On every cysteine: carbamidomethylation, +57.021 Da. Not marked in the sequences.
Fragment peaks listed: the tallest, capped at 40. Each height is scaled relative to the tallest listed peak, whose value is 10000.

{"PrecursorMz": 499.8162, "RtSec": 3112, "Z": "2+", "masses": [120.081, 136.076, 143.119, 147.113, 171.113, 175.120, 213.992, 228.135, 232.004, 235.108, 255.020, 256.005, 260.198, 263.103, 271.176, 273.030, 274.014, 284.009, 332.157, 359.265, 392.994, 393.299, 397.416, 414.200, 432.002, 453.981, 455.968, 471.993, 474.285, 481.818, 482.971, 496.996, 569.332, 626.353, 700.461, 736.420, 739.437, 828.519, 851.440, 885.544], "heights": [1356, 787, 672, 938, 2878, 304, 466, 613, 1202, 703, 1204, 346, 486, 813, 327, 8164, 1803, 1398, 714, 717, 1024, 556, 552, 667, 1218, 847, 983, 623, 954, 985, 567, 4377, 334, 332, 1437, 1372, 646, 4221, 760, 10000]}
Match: IGGADIIVIK - 99%
Modified residues: none | Calculated monoisotopic mass: 997.6172 Da | Precursor error: +0.7 ppm | Share of listed intensity explained: 40% | Bonds covered: 8 of 9 | Source protein: Rho-related BTB domain-containing protein 3 (RHOBTB3, O94955) | Protein positions: 90-99 | Species: Homo sapiens | Order not shown by the fragments: none
Marked peaks:
| m/z | ion |
|---|---|
| 885.544 | y9 |
| 828.519 | y8 |
| 171.113 | b2 |
| 700.461 | y6 |
| 147.113 | y1 |
| 359.265 | y3 |
| 143.119 | a2 |
| 414.200 | b5 |
| 739.437 | b8 |
| 228.135 | b3 |
| 260.198 | y2 |

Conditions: Source organism: Homo sapiens. Fragment ions were generated by HCD.